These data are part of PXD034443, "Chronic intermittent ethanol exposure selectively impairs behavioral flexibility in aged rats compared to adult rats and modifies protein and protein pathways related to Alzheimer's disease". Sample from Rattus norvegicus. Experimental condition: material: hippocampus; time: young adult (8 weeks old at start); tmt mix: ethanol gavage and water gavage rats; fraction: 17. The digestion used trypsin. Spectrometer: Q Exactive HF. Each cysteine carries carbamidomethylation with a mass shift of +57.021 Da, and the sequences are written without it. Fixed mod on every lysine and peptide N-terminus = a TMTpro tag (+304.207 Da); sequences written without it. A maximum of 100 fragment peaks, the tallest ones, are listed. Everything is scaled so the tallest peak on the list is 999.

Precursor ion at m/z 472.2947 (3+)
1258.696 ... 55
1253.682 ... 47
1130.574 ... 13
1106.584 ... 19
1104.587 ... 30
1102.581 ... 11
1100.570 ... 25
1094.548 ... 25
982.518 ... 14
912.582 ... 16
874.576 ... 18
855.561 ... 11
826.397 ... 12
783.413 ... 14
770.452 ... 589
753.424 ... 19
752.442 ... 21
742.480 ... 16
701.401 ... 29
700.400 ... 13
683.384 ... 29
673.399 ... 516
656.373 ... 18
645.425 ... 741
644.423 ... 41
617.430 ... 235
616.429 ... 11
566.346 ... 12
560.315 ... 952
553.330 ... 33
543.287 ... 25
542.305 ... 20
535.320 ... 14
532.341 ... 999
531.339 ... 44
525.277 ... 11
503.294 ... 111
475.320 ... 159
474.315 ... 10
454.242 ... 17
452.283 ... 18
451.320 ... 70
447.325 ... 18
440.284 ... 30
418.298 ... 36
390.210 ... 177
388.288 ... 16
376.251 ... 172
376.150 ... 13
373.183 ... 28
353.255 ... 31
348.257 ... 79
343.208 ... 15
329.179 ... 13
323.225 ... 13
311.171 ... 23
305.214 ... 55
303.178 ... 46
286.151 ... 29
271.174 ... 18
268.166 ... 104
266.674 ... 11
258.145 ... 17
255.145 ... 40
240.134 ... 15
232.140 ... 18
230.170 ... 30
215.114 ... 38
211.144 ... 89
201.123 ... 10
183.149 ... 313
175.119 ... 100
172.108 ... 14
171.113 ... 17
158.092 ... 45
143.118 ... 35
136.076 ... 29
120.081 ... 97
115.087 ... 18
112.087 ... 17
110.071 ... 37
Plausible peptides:
- AVGLPLGLSAGR [0.99]
Chemical formula: C57[13C]7H112N16[15N]2O17
Calculated mass: 1413.8628 Da
Precursor mass error: -0.4 ppm
Explained intensity: 84%
Backbone bonds with an ion: 11 of 11
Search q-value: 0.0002
Source protein: G protein-coupled receptor 162 (Gpr162, D4AAS1)
Organism: Rattus norvegicus
Observed mass: 1413.862 Da
Order not shown by the fragments: none
Peak labels: 112.09 R-17 immonium, 143.12 internal-GL-28, 158.09 y_1-17, 171.11 internal-GL, 175.12 y_1, 183.15 internal-LP-28, 201.12 internal-LS, 211.14 internal-LP, 215.11 y_2-17, 232.14 y_2, 240.13 internal-GLS-18, 258.15 internal-GLS, 268.17 internal-GLP, 286.15 y_3-17, 303.18 y_3, 305.21 intact tag, 348.26 a_1, 373.18 y_4-17, 376.25 b_1, 390.21 y_4, 447.33 a_2, 475.32 b_2, 503.29 y_5, 532.34 b_3, 542.31 y_6-18, 543.29 y_6-17, 560.32 y_6, 617.43 a_4, 645.43 b_4, 656.37 y_7-17, 673.40 y_7, 742.48 b_5, 752.44 y_8-18, 753.42 y_8-17, 770.45 y_8, 855.56 b_6, 912.58 b_7